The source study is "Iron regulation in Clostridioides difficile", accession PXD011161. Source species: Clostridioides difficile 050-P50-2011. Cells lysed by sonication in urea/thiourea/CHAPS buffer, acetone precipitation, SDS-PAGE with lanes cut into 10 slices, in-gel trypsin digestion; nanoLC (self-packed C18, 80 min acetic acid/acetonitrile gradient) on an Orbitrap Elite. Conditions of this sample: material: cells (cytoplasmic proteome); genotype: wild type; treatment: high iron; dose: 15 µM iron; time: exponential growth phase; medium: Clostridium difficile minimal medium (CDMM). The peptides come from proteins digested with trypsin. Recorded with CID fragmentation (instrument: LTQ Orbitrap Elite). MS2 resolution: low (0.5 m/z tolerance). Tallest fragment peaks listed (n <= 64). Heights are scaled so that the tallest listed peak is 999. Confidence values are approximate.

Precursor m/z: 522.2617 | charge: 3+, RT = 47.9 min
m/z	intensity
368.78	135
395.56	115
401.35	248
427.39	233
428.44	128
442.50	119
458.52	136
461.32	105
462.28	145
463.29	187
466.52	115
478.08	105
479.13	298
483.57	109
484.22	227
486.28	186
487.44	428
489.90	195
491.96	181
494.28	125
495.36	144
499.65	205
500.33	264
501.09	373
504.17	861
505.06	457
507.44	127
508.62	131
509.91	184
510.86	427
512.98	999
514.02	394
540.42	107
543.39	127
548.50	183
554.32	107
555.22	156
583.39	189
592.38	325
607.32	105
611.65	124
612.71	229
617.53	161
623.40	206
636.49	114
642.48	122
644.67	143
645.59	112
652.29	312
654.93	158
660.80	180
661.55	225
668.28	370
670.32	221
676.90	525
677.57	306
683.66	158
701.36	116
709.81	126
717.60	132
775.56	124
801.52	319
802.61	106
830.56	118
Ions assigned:
ion	m/z
y4	479.13
y5	592.38
y7²⁺	427.39
y8²⁺	491.96
y9²⁺	548.50
y12²⁺	676.90
b6	583.39
b9²⁺	487.44
b12²⁺	636.49
Best candidate: LVEGAIENM(ox)LNAM(ox)K [99%]
Elemental formula: C65H113N17O23S2; Theoretical neutral mass: 1563.7637 Da; Precursor error: -0.3 ppm; Intensity explained: 18%; Bonds covered: 7 of 13; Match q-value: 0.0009; Taxon: Clostridioides difficile; Measured neutral mass: 1563.763 Da; Residues whose order the peaks leave open: L1-V2, E3-A5, N8-M9, N11-A12, M13-K14